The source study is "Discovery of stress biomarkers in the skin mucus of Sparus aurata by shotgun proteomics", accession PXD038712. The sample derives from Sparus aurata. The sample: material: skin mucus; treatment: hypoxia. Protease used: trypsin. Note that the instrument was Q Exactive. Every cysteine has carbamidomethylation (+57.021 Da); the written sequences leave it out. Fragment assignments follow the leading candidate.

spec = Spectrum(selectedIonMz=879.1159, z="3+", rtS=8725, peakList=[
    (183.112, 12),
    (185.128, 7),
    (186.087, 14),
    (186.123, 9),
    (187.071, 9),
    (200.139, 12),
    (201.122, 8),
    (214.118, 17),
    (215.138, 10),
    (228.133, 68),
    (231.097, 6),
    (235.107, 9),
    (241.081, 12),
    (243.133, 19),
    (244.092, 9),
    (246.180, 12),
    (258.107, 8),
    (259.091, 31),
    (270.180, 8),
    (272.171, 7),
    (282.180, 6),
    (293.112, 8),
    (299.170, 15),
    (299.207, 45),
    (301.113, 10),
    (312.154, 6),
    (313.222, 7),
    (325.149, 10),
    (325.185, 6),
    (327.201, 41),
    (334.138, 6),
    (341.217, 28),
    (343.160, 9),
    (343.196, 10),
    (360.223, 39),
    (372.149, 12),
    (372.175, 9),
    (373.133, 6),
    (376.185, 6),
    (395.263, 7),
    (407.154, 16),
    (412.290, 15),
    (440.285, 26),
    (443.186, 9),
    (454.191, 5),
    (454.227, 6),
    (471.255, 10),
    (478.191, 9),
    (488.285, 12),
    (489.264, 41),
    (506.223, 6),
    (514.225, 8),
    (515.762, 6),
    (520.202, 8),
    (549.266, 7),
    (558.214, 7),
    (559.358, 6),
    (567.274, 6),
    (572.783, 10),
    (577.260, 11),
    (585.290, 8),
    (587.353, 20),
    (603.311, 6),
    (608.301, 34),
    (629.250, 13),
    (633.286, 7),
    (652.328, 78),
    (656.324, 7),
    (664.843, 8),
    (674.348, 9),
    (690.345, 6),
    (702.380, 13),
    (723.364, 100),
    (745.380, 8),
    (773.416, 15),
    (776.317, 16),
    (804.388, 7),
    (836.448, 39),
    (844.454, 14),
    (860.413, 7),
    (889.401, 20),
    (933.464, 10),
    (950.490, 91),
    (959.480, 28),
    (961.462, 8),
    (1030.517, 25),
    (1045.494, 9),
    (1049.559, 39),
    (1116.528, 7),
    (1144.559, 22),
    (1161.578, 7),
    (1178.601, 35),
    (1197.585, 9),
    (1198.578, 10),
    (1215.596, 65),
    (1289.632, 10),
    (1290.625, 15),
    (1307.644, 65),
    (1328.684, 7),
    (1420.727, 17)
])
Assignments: y2 = 246.180, y3 = 360.223, y4 = 489.264, y5 = 652.328, y6 = 723.364, y7 = 836.448, y8 = 950.490, y9 = 1049.559, y10 = 1178.601, y11 = 1307.644, y12 = 1420.727, b3 = 228.133, b4 = 327.201, b5 = 440.285, b6 = 587.353, b7 = 702.380, b8 = 773.416, b9 = 844.454, b10 = 959.480, b11 = 1030.517, b12 = 1144.559, b13 = 1215.596, b14 = 1328.684, y3-NH3 = 343.196, y4-H2O = 471.255, y8-NH3 = 933.464, y10-NH3 = 1161.578, y11-H2O = 1289.632, y11-NH3 = 1290.625, b13-H2O = 1197.585, b13-NH3 = 1198.578, a3 = 200.139, a4 = 299.207, a5 = 412.290, a6 = 559.358, internal-AI = 185.128, internal-AN = 186.087, internal-VN-CO = 186.123, internal-DA = 187.071, internal-VN = 214.118, internal-IE-CO = 215.138, internal-EE-CO = 231.097, internal-AY = 235.107, internal-EE-H2O = 241.081, internal-IE = 243.133, internal-EN = 244.092, internal-DAA = 258.107, internal-EE = 259.091, internal-GVL = 270.180, internal-YE = 293.112, internal-NAI = 299.170, internal-DAN = 301.113, internal-EVN-H2O = 325.149, internal-FDA = 334.138, internal-AGVL = 341.217, internal-EVN = 343.160, internal-ADAN = 372.149, internal-IEE = 372.175, internal-DAAD = 373.133, internal-LFD = 376.185, internal-YEN = 407.154, internal-AYEN = 478.191, internal-YENV = 506.223
ID: VAGVLFDAADANAIEEVNLAYENVK
Probability: 99%
Elemental formula: C117H183N29O40 | Calculated mass: 2634.3177 Da | Error: +3.1 ppm | Bonds covered: 21 of 24 | Source protein: Cytoplasmic dynein 1 heavy chain 1 (DYNC1H1, A0A671V6I0) | Organism: Sparus aurata | Measured neutral mass: 2634.326 Da